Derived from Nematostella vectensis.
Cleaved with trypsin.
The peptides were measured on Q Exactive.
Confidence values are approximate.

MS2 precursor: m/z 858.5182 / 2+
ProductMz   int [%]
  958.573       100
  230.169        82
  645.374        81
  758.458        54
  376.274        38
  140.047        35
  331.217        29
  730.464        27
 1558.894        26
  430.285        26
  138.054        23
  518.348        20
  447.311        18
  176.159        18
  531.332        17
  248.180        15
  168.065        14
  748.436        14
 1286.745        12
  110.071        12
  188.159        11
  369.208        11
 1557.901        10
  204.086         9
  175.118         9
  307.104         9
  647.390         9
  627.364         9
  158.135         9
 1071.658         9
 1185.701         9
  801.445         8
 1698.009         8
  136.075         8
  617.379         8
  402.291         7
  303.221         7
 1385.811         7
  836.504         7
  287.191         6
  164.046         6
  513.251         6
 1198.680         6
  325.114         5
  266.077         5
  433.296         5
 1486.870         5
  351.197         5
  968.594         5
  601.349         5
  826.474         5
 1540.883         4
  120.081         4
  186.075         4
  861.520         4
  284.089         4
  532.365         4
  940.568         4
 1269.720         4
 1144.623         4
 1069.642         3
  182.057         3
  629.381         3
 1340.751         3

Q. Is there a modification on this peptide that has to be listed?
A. Yes; a TMT 6/10/11-plex tag on the N-terminus and a TMT 6/10/11-plex tag on K12.

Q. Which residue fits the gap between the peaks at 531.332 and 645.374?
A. That is a gap of 114.042, so it matches asparagine (N) (residue mass 114.043).

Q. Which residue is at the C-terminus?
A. Residue: lysine (K).

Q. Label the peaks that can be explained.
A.
376.274  y1
447.311  y2
518.348  y3
647.390  y4
748.436  y5
861.520  y6
958.573  y7
1071.658  y8
1185.701  y9
1286.745  y10
1385.811  y11
331.217  b1
430.285  b2
531.332  b3
645.374  b4
758.458  b5
968.594  b7
1069.642  b8
1198.680  b9
1269.720  b10
1340.751  b11
629.381  y4-H2O
940.568  y7-H2O
627.364  b4-H2O
303.221  a1
402.291  a2
617.379  a4
730.464  a5
230.169  cleaved tag

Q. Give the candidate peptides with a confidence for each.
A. [+229.1629]-TVTNIPLTEAAK[+229.1629], confident

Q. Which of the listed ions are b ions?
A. b1, b2, b3, b4, b5, b7, b8, b9, b10 and b11.

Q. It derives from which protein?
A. Uncharacterized protein (NEMVEDRAFT_v1g248059, A7SY97), residues 268 to 279.

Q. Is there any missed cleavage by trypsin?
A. Missed cleavages: none.